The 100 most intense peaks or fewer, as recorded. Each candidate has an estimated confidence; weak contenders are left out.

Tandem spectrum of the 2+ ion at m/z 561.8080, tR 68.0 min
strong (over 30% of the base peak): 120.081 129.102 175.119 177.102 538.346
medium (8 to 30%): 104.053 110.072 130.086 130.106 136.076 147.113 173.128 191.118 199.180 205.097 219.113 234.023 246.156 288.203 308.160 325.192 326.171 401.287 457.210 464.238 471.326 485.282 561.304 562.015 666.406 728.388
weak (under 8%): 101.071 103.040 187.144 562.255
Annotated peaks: {"175.12": "y_1", "288.20": "y_2", "401.29": "y_3", "538.35": "y_4", "666.41": "y_5", "326.17": "b_3", "457.21": "b_4", "325.19": "y_5-NH3++", "308.16": "b_3-H2O", "101.07": "Q immonium", "104.05": "M immonium", "110.07": "H immonium"}
Putative IDs:
- (pyro)-QTLMQHILR | very strong
Molecular formula: C49H83N15O13S; Calculated monoisotopic mass: 1121.6015 Da; Mass error: -0.1 ppm; Cleavages seen: 6 of 8; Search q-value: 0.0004; Protein: E3 ubiquitin-protein ligase UBR5 (Ubr5, Q80TP3); Position in protein: 868-876; Neutral mass: 1121.601 Da; Residues the ladder does not order: Q1-L3

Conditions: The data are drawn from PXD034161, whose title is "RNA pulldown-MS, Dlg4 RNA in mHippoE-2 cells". organism=Mus musculus. Proteolytic enzyme: trypsin. Analysis was carried out on Q Exactive HF.